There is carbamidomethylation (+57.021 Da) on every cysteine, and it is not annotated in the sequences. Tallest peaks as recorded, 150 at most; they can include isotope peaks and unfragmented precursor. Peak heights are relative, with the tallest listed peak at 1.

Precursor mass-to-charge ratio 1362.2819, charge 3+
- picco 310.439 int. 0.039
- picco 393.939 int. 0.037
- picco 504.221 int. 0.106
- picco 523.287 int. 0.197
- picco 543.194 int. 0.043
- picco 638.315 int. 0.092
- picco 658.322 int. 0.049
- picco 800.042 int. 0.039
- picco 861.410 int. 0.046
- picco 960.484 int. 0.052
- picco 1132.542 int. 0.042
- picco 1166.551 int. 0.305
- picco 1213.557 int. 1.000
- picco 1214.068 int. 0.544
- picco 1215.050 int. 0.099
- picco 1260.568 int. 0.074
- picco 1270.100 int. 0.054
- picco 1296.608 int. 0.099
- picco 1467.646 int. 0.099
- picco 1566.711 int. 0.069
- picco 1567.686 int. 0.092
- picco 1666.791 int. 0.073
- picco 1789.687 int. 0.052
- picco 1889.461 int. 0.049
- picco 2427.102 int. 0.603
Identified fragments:
mz,ion
523.287,y_5
638.315,y_6 +D
1166.551,y_11
1467.646,y_14 +GDE
1566.711,y_15 +V
1213.557,y_23++
1270.100,y_24++ +I
504.221,int. PPGHD
1214.068,y_23++ 13C
Best candidate: MDNGAEAEAGPGDFAIIPPGHDAWVVGDEPCTGIDFTGAK
Posterior probability: 60%
Next best: none found

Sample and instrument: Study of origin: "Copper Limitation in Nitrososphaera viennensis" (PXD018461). Sampled organism(s): Nitrososphaera viennensis EN76. Recorded for this sample: strain: EN76; material: cells; treatment: copper limitation (TETA chelator); time: 13 days; extract: TRIzol protein extract. Protease: trypsin. What were the spectra measured on? Q Exactive Plus. The peak lists were processed by MaxQuant, which moves fragments of known charge to their 1+ m/z.